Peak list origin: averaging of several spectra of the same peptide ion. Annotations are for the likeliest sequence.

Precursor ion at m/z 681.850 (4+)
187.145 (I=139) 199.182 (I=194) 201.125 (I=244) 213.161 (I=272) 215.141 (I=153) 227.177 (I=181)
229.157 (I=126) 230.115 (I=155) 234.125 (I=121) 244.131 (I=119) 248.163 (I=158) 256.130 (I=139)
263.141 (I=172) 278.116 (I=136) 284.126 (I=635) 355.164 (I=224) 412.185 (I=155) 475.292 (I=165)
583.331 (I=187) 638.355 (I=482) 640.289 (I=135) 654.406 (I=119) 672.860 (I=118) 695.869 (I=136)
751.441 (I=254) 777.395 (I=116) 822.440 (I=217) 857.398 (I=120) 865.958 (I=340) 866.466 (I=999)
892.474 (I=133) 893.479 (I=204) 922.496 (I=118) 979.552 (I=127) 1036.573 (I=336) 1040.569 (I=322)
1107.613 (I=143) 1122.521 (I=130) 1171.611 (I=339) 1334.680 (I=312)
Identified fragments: y2 = 248.163 | y4 = 475.292 | y5 = 638.355 | y6 = 751.441 | y7 = 866.466 | y8 = 979.552 | y9 = 1036.573 | y10 = 1107.613 | y13++ = 695.869 | y14++ = 777.395 | b2 = 213.161 | b9 = 1040.569 | b10 = 1171.611 | b11 = 1334.680 | LT-CO internal = 187.145 | LT internal = 215.141 | YN internal = 278.116 | PGE internal = 284.126 | PGEA internal = 355.164 | PGEAG internal = 412.185
Assignment: IVIKVNEDEMYPGEAGIDIYNLTK [confident, 99%]
Mods: none; Molecular formula: C122H194N28O40S; Share of listed intensity explained: 63%; Cleavages seen: 12 of 23; Source protein: DNA-directed RNA polymerase subunit beta (rpoB, P0A8V2); Order not shown by the fragments: I1-V2, I3-E9, P12-E14, N21-L22, T23-K24

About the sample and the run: Derived from Escherichia coli. Which fragmentation method? HCD.